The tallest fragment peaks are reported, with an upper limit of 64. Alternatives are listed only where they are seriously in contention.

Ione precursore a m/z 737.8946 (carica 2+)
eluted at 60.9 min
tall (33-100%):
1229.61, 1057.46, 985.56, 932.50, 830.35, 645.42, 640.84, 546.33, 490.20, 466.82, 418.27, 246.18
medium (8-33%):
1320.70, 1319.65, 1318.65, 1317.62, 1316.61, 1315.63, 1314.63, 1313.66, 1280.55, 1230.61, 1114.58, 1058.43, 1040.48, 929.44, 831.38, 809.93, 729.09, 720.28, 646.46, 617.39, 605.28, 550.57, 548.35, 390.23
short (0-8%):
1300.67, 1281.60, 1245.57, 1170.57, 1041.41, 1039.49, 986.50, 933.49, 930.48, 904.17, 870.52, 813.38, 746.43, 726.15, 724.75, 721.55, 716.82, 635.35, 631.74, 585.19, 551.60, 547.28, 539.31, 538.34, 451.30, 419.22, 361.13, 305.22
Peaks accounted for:
y2	246.18
y3	361.13
a1	390.23
b1	418.27
b1 iso1	419.22
y4	490.20
b2	546.33
b2 iso1	547.28
y5	605.28
a3	617.39
b3	645.42
b3 iso1	646.46
p-H2O++	729.09
y7-NH3	813.38
y7	830.35
y7 iso1	831.38
b5	870.52
y8	929.44
y8 iso1	930.48
b6	985.56
b6 iso1	986.50
y9-H2O	1039.49
y9-NH3	1040.48
y9-NH3 iso1	1041.41
y9	1057.46
y9 iso1	1058.43
b7	1114.58
b8	1229.61
b8 iso1	1230.61
b9	1300.67
Possible peptides:
1. (tmtpro)-IQVPQDEDAR (prob. 0.99)
Precursor mass error: -0.1 ppm
Bonds covered: 8 of 9
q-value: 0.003
Taxon: Rattus norvegicus
Observed mass: 1473.775 Da
Cleavage: one end was not made by the enzyme
Stretches of unproven order: P4-Q5

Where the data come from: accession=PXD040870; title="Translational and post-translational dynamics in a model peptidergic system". Sample organism: Rattus norvegicus. The protein sample was treated with trypsin for digestion. Instrument: Orbitrap Fusion Lumos, CID. Low-resolution MS/MS; allow 0.5 m/z on fragment masses.